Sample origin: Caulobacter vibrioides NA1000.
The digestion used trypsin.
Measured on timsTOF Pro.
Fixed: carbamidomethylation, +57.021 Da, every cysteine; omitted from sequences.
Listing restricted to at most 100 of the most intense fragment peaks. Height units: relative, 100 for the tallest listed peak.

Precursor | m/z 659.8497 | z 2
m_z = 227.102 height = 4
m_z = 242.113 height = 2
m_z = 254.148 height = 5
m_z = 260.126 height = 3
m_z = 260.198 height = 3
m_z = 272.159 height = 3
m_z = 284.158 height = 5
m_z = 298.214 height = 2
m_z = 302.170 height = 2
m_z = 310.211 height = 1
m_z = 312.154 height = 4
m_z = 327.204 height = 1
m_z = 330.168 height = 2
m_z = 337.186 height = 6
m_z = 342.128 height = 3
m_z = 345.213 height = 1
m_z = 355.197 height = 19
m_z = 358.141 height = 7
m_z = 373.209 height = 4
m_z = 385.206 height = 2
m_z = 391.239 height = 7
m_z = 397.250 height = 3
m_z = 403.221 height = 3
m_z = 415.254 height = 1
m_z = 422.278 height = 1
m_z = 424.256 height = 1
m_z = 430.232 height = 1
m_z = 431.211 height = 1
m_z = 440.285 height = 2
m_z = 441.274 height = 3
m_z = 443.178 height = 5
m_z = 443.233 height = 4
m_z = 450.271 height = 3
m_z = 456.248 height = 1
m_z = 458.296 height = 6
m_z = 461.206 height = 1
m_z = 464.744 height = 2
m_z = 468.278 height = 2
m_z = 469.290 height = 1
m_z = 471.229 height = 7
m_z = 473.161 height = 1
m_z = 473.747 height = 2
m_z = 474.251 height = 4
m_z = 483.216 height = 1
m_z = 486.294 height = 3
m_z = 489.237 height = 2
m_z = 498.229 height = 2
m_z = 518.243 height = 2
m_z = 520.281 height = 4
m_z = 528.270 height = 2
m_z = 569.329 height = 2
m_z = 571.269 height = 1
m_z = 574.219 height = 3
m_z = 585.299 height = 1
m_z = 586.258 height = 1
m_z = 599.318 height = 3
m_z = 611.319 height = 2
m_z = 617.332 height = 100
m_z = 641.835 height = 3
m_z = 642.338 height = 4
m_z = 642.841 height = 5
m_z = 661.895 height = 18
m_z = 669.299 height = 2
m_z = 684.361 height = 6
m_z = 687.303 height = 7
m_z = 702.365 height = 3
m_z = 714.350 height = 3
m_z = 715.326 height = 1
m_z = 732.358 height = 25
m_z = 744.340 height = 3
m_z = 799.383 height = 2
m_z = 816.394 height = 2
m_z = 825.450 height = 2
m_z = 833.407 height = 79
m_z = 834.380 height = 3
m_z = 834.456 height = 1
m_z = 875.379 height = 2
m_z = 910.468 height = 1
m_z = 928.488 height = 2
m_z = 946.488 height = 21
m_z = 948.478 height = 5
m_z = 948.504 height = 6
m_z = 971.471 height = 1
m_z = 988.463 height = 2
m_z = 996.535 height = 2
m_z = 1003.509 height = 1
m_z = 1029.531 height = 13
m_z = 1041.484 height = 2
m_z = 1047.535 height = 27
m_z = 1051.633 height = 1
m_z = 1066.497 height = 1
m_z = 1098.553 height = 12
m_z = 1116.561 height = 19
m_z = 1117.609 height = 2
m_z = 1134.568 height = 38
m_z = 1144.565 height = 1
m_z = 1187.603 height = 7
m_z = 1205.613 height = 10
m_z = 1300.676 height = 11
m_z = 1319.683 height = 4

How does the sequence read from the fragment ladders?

In neutral form, the 2+ precursor at m/z 659.8497 has a mass of 1317.685 Da.

y series, C-terminal end first, starting from the mass of water plus a proton (19.018):
y2 260.198: +241.180 = possibly K + L/I
y3 391.239: +131.041 = M
y4 520.281: +129.042 = E
y5 617.332: +97.051 = P
y6 732.358: +115.026 = D
y7 833.407: +101.049 = T
y8 946.488: +113.081 = L/I
y9 1047.535: +101.047 = T
y10 1134.568: +87.033 = S
y11 1205.613: +71.045 = A
Beyond the last y ion, up to the whole peptide (MH+): 113.08 = L/I

b ions read from the N-terminal end; the starting point is a proton (1.007):
b? 272.159: +271.152 = a gap of unknown composition
b? 373.209: +101.050 = T
b? 486.294: +113.085 = L/I
b? 702.365: +216.071 = possibly D + T, or E + S

From these steps alone: LASTLTDPEM[gap 241.180]. Any L could be I.

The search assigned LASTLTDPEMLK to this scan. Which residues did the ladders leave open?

241.180 = LK (calculated 241.179)
Whole peptide: calculated 1317.685 Da, measured 1317.685.

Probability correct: 0.99
What each peak is: internal PE (227.102), internal AST-H2O (242.113), b3-H2O (254.148), internal AST (260.126), y2 (260.198), b3 (272.159), internal STL-H2O (284.158), internal STL (302.170), internal LTD-H2O (312.154), internal LTD (330.168), internal DPE (342.128), a4 (345.213), b4-H2O (355.197), internal PEM (358.141), b4 (373.209), y3 (391.239), internal STLT (403.221), internal TLTD (431.211), internal TDPE (443.178), a5 (458.296), y8-H2O 2+ (464.744), b5-H2O (468.278), internal PEML (471.229), y8 2+ (473.747), b5 (486.294), y4 (520.281), b6-H2O (569.329), y5-H2O (599.318), y5 (617.332), b7-H2O (684.361), b7 (702.365), y6-H2O (714.350), y6-NH3 (715.326), y6 (732.358), y7-NH3 (816.394), y7 (833.407), y8-H2O (928.488), y8 (946.488), y9-H2O (1029.531), b10-H2O (1041.484), y9 (1047.535), y10-H2O (1116.561), y10 (1134.568), y11-H2O (1187.603), y11 (1205.613)